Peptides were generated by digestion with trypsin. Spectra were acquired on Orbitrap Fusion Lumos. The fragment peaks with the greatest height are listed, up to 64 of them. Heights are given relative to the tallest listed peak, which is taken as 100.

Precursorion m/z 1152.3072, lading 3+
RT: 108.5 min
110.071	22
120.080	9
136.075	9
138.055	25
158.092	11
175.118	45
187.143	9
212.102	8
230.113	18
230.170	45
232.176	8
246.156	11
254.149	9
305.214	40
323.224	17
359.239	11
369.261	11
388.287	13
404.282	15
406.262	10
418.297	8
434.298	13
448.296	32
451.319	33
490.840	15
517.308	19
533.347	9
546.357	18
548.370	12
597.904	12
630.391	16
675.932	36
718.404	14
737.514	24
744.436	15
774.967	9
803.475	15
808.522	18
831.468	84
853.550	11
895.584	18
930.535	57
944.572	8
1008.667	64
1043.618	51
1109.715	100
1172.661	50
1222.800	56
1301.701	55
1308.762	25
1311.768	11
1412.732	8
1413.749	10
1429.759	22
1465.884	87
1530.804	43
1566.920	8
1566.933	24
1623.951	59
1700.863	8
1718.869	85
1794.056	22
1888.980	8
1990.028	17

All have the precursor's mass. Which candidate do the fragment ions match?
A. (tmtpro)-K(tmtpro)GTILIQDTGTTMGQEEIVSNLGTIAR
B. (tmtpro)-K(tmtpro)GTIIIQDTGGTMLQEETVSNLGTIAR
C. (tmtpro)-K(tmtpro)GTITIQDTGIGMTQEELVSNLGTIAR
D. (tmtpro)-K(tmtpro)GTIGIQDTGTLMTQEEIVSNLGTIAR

Final answer: C, (tmtpro)-K(tmtpro)GTITIQDTGIGMTQEELVSNLGTIAR.

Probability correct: 0.99
Labelled peaks: 158.092 [y1-NH3], 175.118 [y1], 212.102 [TQ-H2O internal], 230.113 [TQ internal], 246.156 [y2], 305.214 [cleaved tag], 359.239 [y3], 369.261 [b1 2+], 448.296 [b3 2+], 517.308 [y5], 546.357 [b5-H2O 2+], 630.391 [y6], 675.932 [b7 2+], 737.514 [b1], 744.436 [y7], 774.967 [b9-H2O 2+], 803.475 [b10-H2O 2+], 831.468 [y8], 895.584 [b3], 930.535 [y9], 1008.667 [b4], 1043.618 [y10], 1109.715 [b5], 1172.661 [y11], 1222.800 [b6], 1301.701 [y12], 1412.732 [y13-NH3], 1429.759 [y13], 1465.884 [b8], 1530.804 [y14], 1566.933 [b9], 1623.951 [b10], 1700.863 [y16-H2O], 1718.869 [y16], 1794.056 [b12], 1888.980 [y18], 1990.028 [y19]